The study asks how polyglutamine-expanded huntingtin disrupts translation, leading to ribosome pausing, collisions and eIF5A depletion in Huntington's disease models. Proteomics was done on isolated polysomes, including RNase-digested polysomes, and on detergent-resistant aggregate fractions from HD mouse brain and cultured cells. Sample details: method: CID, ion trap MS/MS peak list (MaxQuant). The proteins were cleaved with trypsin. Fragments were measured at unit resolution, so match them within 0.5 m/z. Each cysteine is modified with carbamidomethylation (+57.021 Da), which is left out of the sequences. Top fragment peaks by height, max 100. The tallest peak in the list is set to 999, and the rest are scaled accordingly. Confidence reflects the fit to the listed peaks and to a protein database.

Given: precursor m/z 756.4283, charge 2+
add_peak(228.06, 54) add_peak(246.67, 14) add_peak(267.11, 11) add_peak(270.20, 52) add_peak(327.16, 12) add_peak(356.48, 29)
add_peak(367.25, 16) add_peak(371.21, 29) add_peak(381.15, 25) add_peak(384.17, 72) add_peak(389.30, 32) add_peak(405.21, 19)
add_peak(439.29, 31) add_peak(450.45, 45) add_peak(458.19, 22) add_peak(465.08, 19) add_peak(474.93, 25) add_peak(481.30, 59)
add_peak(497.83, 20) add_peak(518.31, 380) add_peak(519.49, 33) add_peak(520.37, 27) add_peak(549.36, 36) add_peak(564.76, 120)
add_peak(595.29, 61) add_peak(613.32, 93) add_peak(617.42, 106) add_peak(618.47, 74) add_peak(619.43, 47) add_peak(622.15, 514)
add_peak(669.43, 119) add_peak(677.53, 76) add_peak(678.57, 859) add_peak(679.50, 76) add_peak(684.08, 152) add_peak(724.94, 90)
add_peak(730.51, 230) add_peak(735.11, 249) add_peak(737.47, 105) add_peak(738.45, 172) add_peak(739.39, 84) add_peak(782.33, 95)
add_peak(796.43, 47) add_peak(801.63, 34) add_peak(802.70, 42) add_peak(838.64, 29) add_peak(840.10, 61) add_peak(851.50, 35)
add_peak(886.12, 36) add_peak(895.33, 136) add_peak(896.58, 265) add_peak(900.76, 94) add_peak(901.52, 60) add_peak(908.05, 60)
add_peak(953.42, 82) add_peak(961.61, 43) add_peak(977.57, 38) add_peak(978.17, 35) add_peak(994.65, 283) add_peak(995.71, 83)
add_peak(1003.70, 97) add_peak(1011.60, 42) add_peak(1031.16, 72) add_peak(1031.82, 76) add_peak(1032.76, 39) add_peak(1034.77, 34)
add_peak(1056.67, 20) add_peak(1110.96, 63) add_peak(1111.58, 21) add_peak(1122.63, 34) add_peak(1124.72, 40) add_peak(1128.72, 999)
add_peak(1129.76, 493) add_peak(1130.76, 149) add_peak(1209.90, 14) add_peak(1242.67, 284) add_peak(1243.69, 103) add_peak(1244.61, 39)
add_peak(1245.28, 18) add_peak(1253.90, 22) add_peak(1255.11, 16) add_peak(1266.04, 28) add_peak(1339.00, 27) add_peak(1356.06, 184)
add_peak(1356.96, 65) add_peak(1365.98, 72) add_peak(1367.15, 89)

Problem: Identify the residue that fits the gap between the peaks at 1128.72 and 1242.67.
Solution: That is a gap of 113.95, so it matches asparagine (N) (residue mass 114.04).

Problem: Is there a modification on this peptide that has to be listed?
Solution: Yes, this peptide has carbamylation on the N-terminus.

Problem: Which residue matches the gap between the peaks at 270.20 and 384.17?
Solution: It works out to 113.97, which fits asparagine (N) (residue mass 114.04).

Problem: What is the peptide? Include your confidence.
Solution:
#1 [+43.0058]-IINPMGLLVEELK (85%)
#2 something else (15%)

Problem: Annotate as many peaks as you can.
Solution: 389.30 y3 | 518.31 y4 | 617.42 y5 | 730.51 y6 | 900.76 y8 | 1128.72 y10 | 564.76 y10^2+ | 1242.67 y11 | 622.15 y11^2+ | 678.57 y12^2+ | 270.20 b2 | 384.17 b3 | 481.30 b4 | 669.43 b6 | 994.65 b9 | 371.21 y3-18 | 1111.58 y10-17 | 367.25 b3-17 | 595.29 b5-17 | 977.57 b9-17 | 519.49 y4 isotope | 995.71 b9 isotope | 1129.76 y10 isotope | 1243.69 y11 isotope

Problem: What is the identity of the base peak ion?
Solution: The signal at m/z 1128.72 corresponds to y10, namely the last 10 residues (PMGLLVEELK), charge 1+.